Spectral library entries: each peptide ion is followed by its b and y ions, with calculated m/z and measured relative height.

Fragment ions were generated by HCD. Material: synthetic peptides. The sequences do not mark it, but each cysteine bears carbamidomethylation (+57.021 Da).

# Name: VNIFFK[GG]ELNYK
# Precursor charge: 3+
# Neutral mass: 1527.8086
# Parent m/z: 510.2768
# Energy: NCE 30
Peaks
214.119 (100) b2
666.346 (80) y5
601.814 (76) y8^2+
528.280 (74) y7^2+
537.303 (47) y4
908.484 (42) y6
1055.552 (42) y7
424.219 (37) y3
1202.620 (37) y8
658.356 (35) y9^2+
310.176 (29) y2
454.745 (29) y6^2+
327.203 (24) b3
147.113 (18) y1
715.377 (10) y10^2+
474.271 (5) b4
621.340 (5) b5
992.520 (1) b7

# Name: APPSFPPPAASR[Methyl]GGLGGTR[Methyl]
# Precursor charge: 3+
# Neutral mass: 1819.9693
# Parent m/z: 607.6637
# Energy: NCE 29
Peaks
826.947 (100) y17^2+
661.370 (93) y14^2+
169.097 (18) b2
778.421 (12) y16^2+
734.905 (11) y15^2+
500.250 (10) b5
612.844 (8) y13^2+
189.135 (2) y1
266.150 (2) b3
353.182 (2) b4
564.318 (2) y12^2+

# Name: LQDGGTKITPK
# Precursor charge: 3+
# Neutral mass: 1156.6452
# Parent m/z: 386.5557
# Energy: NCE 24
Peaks
458.759 (100) y9^2+
522.788 (63) y10^2+
244.166 (32) y2
401.245 (23) y8^2+
242.150 (13) b2
345.213 (12) y3
147.113 (7) y1
458.297 (7) y4
801.483 (7) y8
372.734 (3) y7^2+
586.392 (3) y5
916.510 (3) y9
357.177 (2) b3
744.461 (2) y7

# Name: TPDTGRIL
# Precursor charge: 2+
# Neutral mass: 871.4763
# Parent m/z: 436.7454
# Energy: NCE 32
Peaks
674.383 (100) y6
559.356 (68) y5
386.222 (55) y7^2+
771.436 (20) y7
458.309 (15) y4
199.108 (6) b2
314.135 (5) b3
132.102 (2) y1
314.656 (2) b6^2+

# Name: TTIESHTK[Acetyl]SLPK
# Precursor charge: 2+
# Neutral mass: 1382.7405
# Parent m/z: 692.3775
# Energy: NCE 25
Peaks
591.330 (100) y10^2+
244.166 (96) y2
939.526 (59) y8
1068.568 (59) y9
1140.589 (50) b10
852.494 (36) y7
534.788 (33) y9^2+
614.387 (29) y5
940.473 (14) b8
641.854 (13) y11^2+
715.435 (13) y6
1027.505 (12) b9
147.113 (11) y1
1181.652 (11) y10
203.103 (10) b2
470.267 (9) y8^2+
444.282 (7) y4

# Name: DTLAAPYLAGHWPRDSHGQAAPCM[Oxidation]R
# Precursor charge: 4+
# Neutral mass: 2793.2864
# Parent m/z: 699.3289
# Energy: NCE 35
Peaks
175.119 (100) y1
775.025 (94) y20^3+
217.082 (77) b2
330.166 (66) b3
401.203 (58) b4
688.320 (34) y18^3+
749.836 (34) y13^2+
975.434 (32) y17^2+
842.875 (31) y14^2+
939.915 (30) y16^2+
742.674 (28) y19^3+
798.704 (27) y21^3+
1031.976 (21) y18^2+
579.238 (20) y4
472.240 (17) b5
650.625 (17) y17^3+
822.383 (15) y22^3+
911.405 (14) y15^2+
1113.508 (13) y19^2+
290.123 (8) y4^2+
607.939 (8) y15^3+
626.946 (7) y16^3+

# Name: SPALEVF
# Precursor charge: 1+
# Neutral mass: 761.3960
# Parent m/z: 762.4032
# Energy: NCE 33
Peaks
256.129 (100) b3
498.256 (71) b5
369.213 (45) b4
185.092 (22) b2
597.324 (22) b6
265.155 (10) y2
166.086 (9) y1
675.371 (5) y6

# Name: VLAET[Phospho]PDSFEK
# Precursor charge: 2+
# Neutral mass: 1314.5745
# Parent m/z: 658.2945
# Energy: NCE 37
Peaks
722.336 (100) y6
213.160 (63) b2
510.256 (42) y4
147.113 (21) y1
625.283 (13) y5
276.155 (11) y2
1103.429 (11) y9
423.224 (10) y3
284.197 (9) b3
361.671 (9) y6^2+

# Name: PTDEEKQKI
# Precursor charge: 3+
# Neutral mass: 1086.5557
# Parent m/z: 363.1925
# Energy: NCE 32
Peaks
314.135 (100) b3
132.102 (86) y1
443.177 (67) b4
260.197 (62) y2
199.108 (51) b2
516.350 (42) y4
445.235 (40) y7^2+
774.436 (34) y6
495.759 (29) y8^2+
388.255 (26) y3
889.463 (24) y7
572.220 (23) b5
645.393 (22) y5
478.738 (16) b8^2+
700.315 (15) b6

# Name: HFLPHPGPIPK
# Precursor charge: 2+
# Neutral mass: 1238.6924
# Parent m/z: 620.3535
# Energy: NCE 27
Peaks
285.135 (100) b2
842.488 (93) y8
955.572 (74) y9
608.377 (65) y6
244.166 (59) y2
398.219 (54) b3
996.541 (42) b9
498.774 (38) b9^2+
632.330 (36) b5
1102.641 (31) y10
551.824 (14) y10^2+
745.436 (8) y7
393.706 (5) b7^2+
421.748 (5) y8^2+
454.302 (4) y4
511.324 (4) y5
147.113 (3) y1
478.290 (3) y9^2+
547.301 (3) b10^2+
786.405 (3) b7
495.271 (2) b4
442.232 (1) b8^2+

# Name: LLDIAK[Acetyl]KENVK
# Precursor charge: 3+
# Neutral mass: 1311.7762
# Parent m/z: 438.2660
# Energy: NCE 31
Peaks
543.811 (100) y9^2+
858.504 (82) y7
600.353 (73) y10^2+
429.756 (64) y7^2+
486.298 (52) y8^2+
617.362 (46) y5
787.467 (37) y6
147.113 (25) y1
489.267 (23) y4
394.237 (18) y6^2+
360.224 (14) y3
227.175 (13) b2
342.202 (12) b3
971.588 (8) y8
246.181 (7) y2
1086.615 (6) y9